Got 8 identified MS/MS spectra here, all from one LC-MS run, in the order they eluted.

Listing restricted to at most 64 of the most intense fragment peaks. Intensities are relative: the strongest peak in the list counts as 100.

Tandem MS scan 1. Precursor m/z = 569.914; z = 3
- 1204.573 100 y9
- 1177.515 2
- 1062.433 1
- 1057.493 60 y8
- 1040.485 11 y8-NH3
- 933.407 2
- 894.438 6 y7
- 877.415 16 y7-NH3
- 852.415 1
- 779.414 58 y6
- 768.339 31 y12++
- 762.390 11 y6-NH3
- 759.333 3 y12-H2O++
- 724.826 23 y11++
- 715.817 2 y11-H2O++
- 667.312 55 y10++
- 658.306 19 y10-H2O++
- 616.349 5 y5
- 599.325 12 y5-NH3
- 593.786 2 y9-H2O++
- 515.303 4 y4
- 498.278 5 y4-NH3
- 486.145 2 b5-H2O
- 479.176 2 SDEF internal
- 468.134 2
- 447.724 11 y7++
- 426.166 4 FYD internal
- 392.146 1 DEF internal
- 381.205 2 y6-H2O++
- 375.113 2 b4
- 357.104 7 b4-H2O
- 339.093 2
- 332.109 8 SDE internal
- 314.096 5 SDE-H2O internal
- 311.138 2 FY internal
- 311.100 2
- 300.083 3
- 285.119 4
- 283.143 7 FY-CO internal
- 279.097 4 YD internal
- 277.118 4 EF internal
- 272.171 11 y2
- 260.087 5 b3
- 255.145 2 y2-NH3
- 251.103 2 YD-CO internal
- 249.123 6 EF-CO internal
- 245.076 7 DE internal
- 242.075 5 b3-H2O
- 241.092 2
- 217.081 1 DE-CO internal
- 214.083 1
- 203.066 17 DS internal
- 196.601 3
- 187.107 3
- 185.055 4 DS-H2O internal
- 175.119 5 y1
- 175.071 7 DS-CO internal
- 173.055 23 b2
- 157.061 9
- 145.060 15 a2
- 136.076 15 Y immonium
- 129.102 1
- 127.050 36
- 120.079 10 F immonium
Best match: GDSDEFYDYTSRPR, probability 0.99
Cleavages seen: 11 of 13
Observed mass: 1706.720 Da

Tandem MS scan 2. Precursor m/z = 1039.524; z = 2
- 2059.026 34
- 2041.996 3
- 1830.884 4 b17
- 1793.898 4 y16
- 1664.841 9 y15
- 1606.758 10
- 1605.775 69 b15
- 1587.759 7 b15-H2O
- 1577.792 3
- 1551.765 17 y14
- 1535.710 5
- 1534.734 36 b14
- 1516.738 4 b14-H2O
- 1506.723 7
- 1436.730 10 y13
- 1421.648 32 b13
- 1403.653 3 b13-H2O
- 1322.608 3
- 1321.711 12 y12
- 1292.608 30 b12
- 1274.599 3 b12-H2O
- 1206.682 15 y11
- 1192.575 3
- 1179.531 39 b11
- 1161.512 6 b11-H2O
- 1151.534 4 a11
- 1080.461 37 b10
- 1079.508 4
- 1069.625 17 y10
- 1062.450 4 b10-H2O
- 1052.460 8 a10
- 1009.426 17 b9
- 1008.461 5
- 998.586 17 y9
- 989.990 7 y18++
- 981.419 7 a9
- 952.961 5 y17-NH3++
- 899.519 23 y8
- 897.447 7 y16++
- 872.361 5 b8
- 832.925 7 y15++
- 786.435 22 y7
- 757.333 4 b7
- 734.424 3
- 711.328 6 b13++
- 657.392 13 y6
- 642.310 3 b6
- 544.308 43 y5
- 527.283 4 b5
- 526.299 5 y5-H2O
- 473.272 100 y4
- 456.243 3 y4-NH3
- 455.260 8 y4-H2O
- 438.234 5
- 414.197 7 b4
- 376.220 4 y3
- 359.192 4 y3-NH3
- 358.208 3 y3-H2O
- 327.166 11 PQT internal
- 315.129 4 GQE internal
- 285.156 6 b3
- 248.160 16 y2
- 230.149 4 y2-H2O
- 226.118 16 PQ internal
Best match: VGQELDDDHAVIEIAPQTK, probability 0.99
Cleavages seen: 16 of 18
Observed mass: 2077.033 Da

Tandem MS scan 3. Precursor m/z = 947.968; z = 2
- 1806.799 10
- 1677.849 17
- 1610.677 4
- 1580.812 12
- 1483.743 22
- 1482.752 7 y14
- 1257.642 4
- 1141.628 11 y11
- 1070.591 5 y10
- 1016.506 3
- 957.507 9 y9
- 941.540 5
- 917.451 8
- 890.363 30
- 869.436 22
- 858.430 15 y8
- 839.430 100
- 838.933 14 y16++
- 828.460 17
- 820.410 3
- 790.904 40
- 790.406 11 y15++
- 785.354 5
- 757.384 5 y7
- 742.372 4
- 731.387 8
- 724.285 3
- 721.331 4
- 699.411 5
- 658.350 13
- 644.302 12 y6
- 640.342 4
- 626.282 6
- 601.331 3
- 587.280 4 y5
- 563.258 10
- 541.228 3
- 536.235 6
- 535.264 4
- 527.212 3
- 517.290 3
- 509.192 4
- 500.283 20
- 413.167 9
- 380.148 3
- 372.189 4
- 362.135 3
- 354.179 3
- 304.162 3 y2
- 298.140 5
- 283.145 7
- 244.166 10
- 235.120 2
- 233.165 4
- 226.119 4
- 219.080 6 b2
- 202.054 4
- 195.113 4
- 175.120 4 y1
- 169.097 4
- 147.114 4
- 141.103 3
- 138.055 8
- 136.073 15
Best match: AM[Oxidation]PPPEDALVTLGPGEER, probability 0.99
Cleavages seen: 12 of 17
Observed mass: 1893.921 Da

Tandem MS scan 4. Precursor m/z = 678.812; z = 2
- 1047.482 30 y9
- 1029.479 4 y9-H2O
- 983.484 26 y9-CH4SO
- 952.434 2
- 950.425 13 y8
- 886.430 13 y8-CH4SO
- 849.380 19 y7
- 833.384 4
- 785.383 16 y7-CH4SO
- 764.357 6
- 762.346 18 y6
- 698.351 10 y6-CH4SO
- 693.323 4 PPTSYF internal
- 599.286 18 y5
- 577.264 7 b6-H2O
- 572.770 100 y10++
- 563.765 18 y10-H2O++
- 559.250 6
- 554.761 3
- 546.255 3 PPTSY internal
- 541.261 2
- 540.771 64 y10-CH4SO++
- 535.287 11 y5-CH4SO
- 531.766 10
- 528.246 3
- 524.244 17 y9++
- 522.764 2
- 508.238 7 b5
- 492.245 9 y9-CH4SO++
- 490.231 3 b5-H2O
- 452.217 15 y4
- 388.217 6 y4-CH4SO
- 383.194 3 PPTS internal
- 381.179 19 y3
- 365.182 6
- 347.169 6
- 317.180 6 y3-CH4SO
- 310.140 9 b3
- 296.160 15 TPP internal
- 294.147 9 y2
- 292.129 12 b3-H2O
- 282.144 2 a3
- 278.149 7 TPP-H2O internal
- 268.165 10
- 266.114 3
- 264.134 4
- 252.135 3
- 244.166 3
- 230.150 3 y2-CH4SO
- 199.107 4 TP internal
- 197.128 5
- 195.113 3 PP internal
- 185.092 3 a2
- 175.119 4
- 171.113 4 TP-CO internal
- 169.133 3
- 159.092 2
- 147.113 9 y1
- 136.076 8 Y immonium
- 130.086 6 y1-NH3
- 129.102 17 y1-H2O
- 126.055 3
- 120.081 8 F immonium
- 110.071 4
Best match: [Gln->pyro-Glu]-QTPPTSYFASM[Oxidation]K, probability 0.99
Cleavages seen: 10 of 11
Observed mass: 1355.609 Da

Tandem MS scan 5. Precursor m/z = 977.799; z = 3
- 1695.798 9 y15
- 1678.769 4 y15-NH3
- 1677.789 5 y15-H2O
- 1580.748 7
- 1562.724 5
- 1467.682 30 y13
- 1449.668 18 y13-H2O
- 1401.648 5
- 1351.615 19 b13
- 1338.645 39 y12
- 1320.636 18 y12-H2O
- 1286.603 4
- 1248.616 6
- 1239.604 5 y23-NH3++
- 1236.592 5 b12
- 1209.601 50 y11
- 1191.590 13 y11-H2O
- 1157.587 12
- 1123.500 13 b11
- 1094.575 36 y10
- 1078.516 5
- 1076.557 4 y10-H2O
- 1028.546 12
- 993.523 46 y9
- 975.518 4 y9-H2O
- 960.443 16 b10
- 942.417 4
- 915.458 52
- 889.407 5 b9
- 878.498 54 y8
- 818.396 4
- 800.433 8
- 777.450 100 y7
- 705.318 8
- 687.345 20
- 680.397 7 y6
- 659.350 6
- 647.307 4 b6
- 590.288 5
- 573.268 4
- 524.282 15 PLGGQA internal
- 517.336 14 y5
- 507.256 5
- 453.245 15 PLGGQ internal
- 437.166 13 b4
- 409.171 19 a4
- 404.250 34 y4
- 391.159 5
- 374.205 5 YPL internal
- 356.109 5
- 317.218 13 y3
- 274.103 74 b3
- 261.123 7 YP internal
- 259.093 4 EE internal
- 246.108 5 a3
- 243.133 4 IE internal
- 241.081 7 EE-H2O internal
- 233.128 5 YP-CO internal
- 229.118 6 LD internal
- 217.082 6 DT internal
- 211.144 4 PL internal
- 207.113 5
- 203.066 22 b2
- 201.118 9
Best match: SDAYPLGGQAYLDIEEDTDTPYLSGIK, probability 0.99
Cleavages seen: 20 of 26
Observed mass: 2930.375 Da

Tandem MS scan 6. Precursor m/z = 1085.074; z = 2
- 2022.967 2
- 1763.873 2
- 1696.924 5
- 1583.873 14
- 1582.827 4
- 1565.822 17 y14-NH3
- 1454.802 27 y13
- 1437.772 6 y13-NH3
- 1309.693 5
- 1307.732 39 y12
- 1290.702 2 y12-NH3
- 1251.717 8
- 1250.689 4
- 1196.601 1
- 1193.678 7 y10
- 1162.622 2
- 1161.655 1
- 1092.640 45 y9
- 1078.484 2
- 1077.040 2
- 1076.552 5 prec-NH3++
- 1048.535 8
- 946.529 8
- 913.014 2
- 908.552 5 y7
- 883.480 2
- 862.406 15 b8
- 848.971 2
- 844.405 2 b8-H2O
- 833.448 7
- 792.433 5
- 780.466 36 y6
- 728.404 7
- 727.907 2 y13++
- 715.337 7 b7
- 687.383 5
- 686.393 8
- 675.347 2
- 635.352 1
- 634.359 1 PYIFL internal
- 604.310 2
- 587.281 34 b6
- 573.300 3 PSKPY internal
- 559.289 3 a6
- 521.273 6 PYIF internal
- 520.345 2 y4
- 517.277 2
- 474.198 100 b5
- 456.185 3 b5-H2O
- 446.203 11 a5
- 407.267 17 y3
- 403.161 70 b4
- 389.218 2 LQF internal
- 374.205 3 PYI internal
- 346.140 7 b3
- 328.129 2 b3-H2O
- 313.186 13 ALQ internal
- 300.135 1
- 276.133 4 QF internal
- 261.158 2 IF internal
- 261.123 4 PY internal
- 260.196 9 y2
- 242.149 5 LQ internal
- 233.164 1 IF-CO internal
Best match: [Gln->pyro-Glu]-QSFGALQFGGTPSKPYIFLK, probability 0.99
Cleavages seen: 13 of 19
Observed mass: 2168.133 Da

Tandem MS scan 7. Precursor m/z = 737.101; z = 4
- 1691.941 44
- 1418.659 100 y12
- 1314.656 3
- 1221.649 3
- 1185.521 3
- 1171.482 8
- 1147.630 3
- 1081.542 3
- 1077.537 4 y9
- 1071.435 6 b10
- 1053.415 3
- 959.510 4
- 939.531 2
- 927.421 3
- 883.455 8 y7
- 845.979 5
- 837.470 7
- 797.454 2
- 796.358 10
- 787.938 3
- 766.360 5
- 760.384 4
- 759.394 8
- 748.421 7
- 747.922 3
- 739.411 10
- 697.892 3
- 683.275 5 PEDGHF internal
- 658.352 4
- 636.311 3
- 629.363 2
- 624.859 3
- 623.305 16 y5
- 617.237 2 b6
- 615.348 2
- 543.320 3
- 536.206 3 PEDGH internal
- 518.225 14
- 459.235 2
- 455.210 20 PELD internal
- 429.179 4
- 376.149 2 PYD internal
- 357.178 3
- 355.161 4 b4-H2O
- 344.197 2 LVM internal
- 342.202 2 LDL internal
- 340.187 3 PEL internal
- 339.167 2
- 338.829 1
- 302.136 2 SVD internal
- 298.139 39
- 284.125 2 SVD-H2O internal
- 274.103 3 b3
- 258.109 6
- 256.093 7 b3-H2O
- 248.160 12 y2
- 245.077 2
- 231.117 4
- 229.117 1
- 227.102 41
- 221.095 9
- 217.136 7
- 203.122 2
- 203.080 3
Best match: DASVDEPELDLVMIPEDGHFLPYDTK, probability 0.90
Cleavages seen: 8 of 25
Observed mass: 2944.375 Da

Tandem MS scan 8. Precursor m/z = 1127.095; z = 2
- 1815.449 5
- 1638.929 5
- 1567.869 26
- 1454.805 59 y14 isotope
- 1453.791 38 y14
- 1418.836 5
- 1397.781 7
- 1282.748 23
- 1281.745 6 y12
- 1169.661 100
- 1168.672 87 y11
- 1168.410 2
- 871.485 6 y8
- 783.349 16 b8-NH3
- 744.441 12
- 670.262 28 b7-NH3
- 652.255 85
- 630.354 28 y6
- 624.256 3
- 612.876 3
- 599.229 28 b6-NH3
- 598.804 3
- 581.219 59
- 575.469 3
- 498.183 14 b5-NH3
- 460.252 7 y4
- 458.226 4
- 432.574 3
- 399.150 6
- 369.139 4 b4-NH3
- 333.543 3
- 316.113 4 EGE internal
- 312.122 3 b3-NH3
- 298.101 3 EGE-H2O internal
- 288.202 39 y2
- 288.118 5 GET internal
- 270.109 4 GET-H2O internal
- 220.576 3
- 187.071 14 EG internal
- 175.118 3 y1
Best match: QAEGETALGDLPSLQLGLGDLR, probability 0.90
Cleavages seen: 8 of 21
Observed mass: 2252.175 Da

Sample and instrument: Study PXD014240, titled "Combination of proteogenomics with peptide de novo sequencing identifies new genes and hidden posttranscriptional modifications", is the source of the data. Source species: Sordaria macrospora. Experimental condition: strain: R19027 (wild type); genotype: wild type; genome: PRJNA391581; material: mycelium; time: 7 days; medium: BMM liquid medium; method: trypsin digestion, pH 8. Proteolysis was carried out with trypsin.